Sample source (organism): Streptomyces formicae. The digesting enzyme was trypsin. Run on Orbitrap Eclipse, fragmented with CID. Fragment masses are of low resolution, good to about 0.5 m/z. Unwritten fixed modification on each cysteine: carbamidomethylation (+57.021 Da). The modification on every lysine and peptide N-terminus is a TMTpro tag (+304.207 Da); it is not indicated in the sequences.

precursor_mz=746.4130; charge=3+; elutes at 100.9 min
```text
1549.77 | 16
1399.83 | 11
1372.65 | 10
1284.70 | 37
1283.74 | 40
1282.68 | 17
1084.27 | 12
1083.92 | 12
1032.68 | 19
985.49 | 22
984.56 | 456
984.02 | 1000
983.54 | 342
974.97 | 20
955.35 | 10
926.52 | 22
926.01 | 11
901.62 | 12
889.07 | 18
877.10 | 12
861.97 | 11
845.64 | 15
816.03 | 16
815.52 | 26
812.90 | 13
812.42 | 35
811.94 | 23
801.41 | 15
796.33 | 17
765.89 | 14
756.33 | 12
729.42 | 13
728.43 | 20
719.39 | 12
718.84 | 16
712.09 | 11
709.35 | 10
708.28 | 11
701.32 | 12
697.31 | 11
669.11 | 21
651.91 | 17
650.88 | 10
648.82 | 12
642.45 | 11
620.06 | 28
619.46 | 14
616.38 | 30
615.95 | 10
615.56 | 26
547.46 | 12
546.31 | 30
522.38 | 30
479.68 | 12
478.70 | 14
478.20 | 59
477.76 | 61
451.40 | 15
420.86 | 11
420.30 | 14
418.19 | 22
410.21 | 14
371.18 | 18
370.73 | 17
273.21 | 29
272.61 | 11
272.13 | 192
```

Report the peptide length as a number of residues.
Residues: 17.

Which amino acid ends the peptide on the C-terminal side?
R, that is, arginine.

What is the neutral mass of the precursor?
The expression (m/z − 1.00728) × 3 evaluates to 2236.217 Da.

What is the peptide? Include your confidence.
IPGSWLVDLSHIEVDPR
Confidence: 95%
Other candidates: -

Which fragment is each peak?
ion	m/z
y2	272.13
b1	418.19
y6	728.43
b12++	812.42
b15++	984.02

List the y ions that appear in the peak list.
y2 and y6.

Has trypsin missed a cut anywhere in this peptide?
Count: 0.

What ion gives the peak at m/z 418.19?
The peak at m/z 418.19 is b1: the first residue (I), charge 1+.

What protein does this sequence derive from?
HTH cro/C1-type domain-containing protein (KY5_0002, A0A291QN87), residues 442 to 458.